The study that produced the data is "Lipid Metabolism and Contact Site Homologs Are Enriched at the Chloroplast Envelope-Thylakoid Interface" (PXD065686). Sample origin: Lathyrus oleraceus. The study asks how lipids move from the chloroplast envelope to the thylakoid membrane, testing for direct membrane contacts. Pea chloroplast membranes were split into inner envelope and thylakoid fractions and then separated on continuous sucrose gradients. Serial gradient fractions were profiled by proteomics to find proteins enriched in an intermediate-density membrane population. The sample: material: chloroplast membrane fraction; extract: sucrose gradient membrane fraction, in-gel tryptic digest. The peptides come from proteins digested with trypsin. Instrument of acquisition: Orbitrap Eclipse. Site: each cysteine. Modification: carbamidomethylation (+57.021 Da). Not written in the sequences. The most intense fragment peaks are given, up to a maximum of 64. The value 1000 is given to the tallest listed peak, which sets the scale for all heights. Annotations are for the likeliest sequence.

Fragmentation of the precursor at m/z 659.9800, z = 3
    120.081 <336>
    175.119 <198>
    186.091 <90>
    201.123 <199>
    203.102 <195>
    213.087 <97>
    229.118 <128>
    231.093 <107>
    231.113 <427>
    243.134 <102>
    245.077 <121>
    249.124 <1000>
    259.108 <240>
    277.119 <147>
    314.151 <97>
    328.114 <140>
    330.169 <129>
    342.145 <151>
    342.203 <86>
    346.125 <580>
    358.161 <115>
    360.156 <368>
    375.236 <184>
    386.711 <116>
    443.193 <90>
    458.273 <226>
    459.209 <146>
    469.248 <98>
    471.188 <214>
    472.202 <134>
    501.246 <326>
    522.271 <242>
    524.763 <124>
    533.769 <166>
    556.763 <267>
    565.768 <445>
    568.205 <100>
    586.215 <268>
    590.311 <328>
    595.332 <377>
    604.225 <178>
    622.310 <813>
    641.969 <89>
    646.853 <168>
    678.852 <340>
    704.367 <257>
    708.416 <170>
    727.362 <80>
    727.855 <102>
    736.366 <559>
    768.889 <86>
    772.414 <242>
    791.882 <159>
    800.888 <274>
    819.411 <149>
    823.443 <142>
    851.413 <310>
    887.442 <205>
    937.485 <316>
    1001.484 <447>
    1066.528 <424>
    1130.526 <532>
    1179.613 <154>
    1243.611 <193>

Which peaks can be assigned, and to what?
120.081 (immonium F), 175.119 (y(1)), 201.123 (int(TV)), 229.118 (int(DL)), 243.134 (int(LE)), 245.077 (int(ED)), 249.124 (a(2)), 259.108 (b(2)-H2O), 277.119 (b(2)), 328.114 (int(TED-H2O)), 330.169 (y(5)++), 342.203 (int(DLL)), 346.125 (int(TED)), 358.161 (int(EDL)), 360.156 (b(3)-H2O), 375.236 (y(3)), 386.711 (y(6)++), 458.273 (y(4)-CH4SO), 459.209 (int(TEDL)), 469.248 (y(8)-CH4SO++), 472.202 (int(LEND)), 501.246 (y(8)++), 522.271 (y(4)), 533.769 (y(9)-CH4SO++), 556.763 (y(9)-H2O++), 565.768 (y(9)++), 590.311 (y(10)-CH4SO++), 595.332 (y(5)-CH4SO), 604.225 (b(5)-H2O), 622.310 (y(10)++), 646.853 (y(11)-CH4SO++), 678.852 (y(11)++), 704.367 (y(12)-CH4SO++), 708.416 (y(6)-CH4SO), 727.362 (y(12)-H2O++), 727.855 (y(12)-NH3++), 736.366 (y(12)++), 768.889 (y(13)-CH4SO++), 772.414 (y(6)), 791.882 (y(13)-H2O++), 800.888 (y(13)++), 819.411 (y(14)-CH4SO++), 823.443 (y(7)-CH4SO), 851.413 (y(14)++), 887.442 (y(7)), 937.485 (y(8)-CH4SO), 1001.484 (y(8)), 1066.528 (y(9)-CH4SO), 1130.526 (y(9)), 1179.613 (y(10)-CH4SO), 1243.611 (y(10))

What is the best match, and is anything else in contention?
EFTEDLLENDIHM(+15.99)TVR
Chance of being right: 0.99

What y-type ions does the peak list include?
y1, y3, y4, y5, y6, y7, y8, y9, y10, y11, y12, y13 and y14.

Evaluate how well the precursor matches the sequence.
Expected m/z 659.9789; deviation +1.6 ppm.